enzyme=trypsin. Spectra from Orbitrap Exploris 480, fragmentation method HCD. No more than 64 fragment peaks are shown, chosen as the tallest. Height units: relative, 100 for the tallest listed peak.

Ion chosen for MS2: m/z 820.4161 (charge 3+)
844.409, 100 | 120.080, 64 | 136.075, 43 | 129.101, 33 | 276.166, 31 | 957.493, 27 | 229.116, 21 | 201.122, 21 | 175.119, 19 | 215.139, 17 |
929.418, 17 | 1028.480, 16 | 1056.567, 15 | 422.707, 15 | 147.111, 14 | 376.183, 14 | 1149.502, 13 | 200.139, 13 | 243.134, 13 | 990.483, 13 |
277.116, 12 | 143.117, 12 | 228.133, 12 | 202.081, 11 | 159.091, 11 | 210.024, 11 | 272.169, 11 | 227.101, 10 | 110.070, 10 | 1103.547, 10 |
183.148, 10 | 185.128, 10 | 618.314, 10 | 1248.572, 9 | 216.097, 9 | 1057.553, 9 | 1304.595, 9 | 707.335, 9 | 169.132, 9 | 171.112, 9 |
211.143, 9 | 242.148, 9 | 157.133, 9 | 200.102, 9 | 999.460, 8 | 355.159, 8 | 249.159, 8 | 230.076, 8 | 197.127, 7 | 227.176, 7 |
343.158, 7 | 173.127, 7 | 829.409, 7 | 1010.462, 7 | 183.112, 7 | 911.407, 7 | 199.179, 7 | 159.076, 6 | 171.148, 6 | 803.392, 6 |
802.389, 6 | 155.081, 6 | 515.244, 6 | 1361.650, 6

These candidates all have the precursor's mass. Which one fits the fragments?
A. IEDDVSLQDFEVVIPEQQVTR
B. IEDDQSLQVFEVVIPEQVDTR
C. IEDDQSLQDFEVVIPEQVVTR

The peptide is IEDDQSLQVFEVVIPEQVDTR (B).

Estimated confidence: very strong
Annotation: 120.080 [imm(F)]; 173.127 [internal SL-CO]; 175.119 [y1]; 183.112 [internal SL-H2O]; 183.148 [internal IP-CO]; 200.139 [internal QV-CO]; 201.122 [internal SL]; 211.143 [internal IP]; 215.139 [a2]; 216.097 [internal QS]; 227.101 [internal PE]; 228.133 [internal QV]; 229.116 [internal EV]; 242.148 [internal LQ]; 243.134 [b2]; 276.166 [y2]; 277.116 [internal FE]; 343.158 [internal QVD]; 355.159 [internal PEQ]; 376.183 [internal VFE]; 422.707 [y7^2]; 618.314 [y5]; 844.409 [y7]; 911.407 [b8-H2O]; 929.418 [b8]; 957.493 [y8]; 1010.462 [b9-H2O]; 1028.480 [b9]; 1056.567 [y9]; 1304.595 [b11]